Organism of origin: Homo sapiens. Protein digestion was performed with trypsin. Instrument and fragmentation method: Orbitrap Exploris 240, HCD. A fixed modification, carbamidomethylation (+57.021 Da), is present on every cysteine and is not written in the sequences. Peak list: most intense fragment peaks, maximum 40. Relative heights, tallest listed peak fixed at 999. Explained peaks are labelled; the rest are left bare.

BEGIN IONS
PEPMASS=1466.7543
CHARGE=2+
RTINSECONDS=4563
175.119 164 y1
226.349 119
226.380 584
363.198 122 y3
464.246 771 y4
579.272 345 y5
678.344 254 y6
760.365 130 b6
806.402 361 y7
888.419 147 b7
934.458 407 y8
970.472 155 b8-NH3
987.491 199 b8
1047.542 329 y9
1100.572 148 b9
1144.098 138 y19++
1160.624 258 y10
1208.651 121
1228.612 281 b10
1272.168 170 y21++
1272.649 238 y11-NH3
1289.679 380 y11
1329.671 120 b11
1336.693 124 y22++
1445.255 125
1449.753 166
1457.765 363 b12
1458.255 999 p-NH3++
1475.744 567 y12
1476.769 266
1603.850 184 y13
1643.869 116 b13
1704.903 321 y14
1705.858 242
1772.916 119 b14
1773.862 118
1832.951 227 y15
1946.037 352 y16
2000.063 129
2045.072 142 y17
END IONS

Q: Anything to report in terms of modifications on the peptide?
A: No.

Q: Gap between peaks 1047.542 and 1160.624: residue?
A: The separation is 113.082, consistent with leucine or isoleucine (L/I) at residue mass 113.084.

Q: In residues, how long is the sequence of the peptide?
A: It has 24 residues.

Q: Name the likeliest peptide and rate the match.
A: FLEQQNQVLQTKWELLQQVDTSTR
Estimated probability: 0.90

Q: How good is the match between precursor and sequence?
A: Calc. m/z 1466.7618, error -5.1 ppm.

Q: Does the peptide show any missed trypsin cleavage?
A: 1, on the C-terminal side of K12.